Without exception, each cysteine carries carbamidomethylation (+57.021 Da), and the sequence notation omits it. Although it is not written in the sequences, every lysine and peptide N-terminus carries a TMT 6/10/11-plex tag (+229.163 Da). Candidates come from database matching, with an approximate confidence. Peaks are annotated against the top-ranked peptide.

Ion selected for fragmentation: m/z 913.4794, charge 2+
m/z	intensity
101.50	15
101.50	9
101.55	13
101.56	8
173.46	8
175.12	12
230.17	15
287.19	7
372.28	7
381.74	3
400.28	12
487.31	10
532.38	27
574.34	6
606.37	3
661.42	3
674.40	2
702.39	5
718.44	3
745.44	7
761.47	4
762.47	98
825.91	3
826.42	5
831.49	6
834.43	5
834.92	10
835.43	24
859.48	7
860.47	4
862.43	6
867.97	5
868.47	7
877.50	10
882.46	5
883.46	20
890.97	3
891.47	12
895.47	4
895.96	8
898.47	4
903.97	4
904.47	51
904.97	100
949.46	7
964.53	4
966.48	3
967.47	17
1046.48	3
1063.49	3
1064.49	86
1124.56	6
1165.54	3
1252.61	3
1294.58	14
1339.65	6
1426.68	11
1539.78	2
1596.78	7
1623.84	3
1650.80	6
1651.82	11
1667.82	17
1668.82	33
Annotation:
ion	m/z
y1 +R	175.12
y2 +K	532.38
y3 +E	661.42
y4 +T	762.47
y5 +N[+0.9840]	877.50
y6 +S	964.53
y7 +C	1124.56
y8 +Q	1252.61
y9 +S	1339.65
y10 +S	1426.68
y11 +L	1539.78
b1 +G	287.19
b2 +L	400.28
b3 +S	487.31
b4 +S	574.34
b6 +QC	862.43
b7 +S	949.46
b8 +N[+0.9840]	1064.49
b9 +T	1165.54
b10 +E	1294.58
b11++ +K	826.42
y4-NH3	745.44
y5-H2O	859.48
y5-NH3	860.47
b8-H2O	1046.48
a2	372.28
precursor-H2O++	904.47
precursor-NH3++	904.97
cleaved tag	230.17
Interpretation: GLSSQCSN[+0.9840]TEKR (prob. 99%)
Monoisotopic mass: 1824.9406 Da; Intensity explained: 65%; Backbone bonds with an ion: 11 of 11; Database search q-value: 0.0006; Protein match: Semenogelin-2 (SEMG2, Q02383); Position in protein: 154-165; Residues whose order the peaks leave open: none

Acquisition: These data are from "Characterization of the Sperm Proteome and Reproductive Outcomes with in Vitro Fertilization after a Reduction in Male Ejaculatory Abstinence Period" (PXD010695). Organism(s): Homo sapiens. Sample details: material: sperm from semen; clinical group: normal. The proteins were cleaved with trypsin. MS instrument: Orbitrap Fusion | fragmentation: HCD.